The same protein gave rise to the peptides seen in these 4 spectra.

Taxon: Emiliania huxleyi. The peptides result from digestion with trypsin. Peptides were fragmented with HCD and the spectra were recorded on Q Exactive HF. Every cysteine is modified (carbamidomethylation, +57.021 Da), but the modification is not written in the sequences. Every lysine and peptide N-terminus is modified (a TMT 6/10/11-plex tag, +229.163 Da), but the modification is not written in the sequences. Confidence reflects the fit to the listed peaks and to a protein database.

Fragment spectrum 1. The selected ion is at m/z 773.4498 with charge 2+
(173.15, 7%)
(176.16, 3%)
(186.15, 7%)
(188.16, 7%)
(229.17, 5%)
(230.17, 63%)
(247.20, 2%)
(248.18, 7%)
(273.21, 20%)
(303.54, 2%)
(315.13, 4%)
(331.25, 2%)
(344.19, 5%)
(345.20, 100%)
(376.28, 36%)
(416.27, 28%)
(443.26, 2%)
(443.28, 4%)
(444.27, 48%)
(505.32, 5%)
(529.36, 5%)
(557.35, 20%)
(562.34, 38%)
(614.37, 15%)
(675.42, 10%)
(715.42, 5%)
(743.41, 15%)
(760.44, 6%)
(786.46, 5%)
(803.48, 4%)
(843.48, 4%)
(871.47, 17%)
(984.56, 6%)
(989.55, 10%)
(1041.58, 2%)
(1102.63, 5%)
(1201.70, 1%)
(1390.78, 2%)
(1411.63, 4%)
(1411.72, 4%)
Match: DVLGEQIGEK (near certain)
Peaks accounted for:
m/z 345.20: b1
m/z 230.17: intact tag
m/z 444.27: b2
m/z 562.34: y3
m/z 376.28: y1
m/z 416.27: a2
m/z 557.35: b3
m/z 871.47: b6
m/z 743.41: b5
m/z 614.37: b4
m/z 675.42: y4
m/z 989.55: y7
m/z 984.56: b7
m/z 529.36: a3
m/z 715.42: a5
m/z 1102.63: y8
m/z 786.46: y5-NH3
m/z 505.32: y2
m/z 803.48: y5
m/z 315.13: internal-GEQ
m/z 843.48: a6
m/z 1041.58: b8
m/z 1201.70: y9

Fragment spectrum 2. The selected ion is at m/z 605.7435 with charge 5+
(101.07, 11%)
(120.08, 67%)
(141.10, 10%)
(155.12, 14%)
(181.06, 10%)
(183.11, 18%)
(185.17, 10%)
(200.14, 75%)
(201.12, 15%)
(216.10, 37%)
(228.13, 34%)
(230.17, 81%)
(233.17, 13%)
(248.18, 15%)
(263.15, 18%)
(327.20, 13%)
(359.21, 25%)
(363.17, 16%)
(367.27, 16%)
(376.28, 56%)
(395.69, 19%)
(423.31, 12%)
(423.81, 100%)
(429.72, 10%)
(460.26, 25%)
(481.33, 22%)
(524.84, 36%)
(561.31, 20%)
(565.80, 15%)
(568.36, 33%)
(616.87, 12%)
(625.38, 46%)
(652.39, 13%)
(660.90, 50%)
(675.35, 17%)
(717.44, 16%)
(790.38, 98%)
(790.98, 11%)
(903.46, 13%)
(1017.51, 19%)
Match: ETTNDINIVSQFLANSSDLKK (near certain)
Peaks accounted for:
m/z 423.81: y3++
m/z 790.38: b5
m/z 230.17: intact tag
m/z 200.14: internal-IN-CO
m/z 120.08: immonium F
m/z 376.28: y1
m/z 660.90: y8++
m/z 625.38: y7++
m/z 216.10: internal-TN
m/z 524.84: y5++
m/z 228.13: internal-IN
m/z 568.36: y6++
m/z 460.26: b2
m/z 359.21: b1
m/z 481.33: y4++
m/z 561.31: b3
m/z 1017.51: b7
m/z 675.35: b4
m/z 367.27: y2++
m/z 363.17: internal-SQF
m/z 717.44: y9++
m/z 903.46: b6
m/z 327.20: internal-NIV
m/z 652.39: y8-NH3++
m/z 616.87: y7-NH3++
m/z 790.98: y10++
m/z 101.07: immonium Q

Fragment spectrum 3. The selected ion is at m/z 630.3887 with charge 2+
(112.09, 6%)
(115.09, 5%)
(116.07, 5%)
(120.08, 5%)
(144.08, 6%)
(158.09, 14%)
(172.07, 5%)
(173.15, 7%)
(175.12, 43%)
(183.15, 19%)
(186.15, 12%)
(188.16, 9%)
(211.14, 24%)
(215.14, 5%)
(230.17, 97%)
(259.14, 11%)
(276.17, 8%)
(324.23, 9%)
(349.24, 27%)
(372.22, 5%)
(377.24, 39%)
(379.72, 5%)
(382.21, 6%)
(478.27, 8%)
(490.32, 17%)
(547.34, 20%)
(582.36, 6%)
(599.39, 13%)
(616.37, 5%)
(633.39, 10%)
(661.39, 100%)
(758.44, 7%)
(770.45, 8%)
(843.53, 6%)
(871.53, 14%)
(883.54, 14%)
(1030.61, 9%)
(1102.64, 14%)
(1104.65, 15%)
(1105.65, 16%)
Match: FLGNPLITR (near certain)
Peaks accounted for:
m/z 661.39: b4
m/z 230.17: intact tag
m/z 175.12: y1
m/z 377.24: b1
m/z 349.24: a1
m/z 211.14: internal-PL
m/z 547.34: b3
m/z 183.15: internal-PL-CO
m/z 490.32: b2
m/z 871.53: b6
m/z 883.54: y8
m/z 158.09: y1-NH3
m/z 599.39: y5
m/z 259.14: y2-NH3
m/z 633.39: a4
m/z 324.23: internal-PLI
m/z 276.17: y2
m/z 770.45: y7
m/z 758.44: b5
m/z 144.08: internal-GN-CO
m/z 112.09: immonium R-NH3
m/z 843.53: a6
m/z 382.21: internal-LGNP
m/z 582.36: y5-NH3
m/z 215.14: internal-IT
m/z 120.08: immonium F
m/z 372.22: y3-NH3
m/z 172.07: internal-GN

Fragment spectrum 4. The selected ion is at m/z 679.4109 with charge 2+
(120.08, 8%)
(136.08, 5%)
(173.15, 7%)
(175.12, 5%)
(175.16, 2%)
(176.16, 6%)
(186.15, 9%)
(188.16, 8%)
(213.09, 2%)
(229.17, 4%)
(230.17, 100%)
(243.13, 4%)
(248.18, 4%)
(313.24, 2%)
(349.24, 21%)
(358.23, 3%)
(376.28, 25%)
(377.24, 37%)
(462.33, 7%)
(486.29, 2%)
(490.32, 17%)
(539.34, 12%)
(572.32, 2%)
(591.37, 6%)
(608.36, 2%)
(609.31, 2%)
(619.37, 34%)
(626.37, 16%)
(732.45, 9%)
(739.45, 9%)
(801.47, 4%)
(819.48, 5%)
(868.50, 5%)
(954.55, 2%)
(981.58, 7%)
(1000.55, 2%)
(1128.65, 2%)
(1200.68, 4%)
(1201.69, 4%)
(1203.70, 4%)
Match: FLELSYK (near certain)
Peaks accounted for:
m/z 230.17: intact tag
m/z 377.24: b1
m/z 619.37: b3
m/z 376.28: y1
m/z 349.24: a1
m/z 490.32: b2
m/z 626.37: y3
m/z 539.34: y2
m/z 739.45: y4
m/z 732.45: b4
m/z 120.08: immonium F
m/z 462.33: a2
m/z 981.58: y6
m/z 591.37: a3
m/z 819.48: b5
m/z 136.08: immonium Y
m/z 868.50: y5
m/z 801.47: b5-H2O
m/z 243.13: internal-LE
m/z 608.36: y3-H2O

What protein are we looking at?
ATP synthase subunit delta, chloroplastic (atpD, Q4G398).

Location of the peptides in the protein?
ETTNDINIVSQFLANSSDLKK (26-46), FLGNPLITR (47-55), DVLGEQIGEK (64-73), FLELSYK (97-103).

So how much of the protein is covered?
Coverage by residue: 47 of 180 (26%).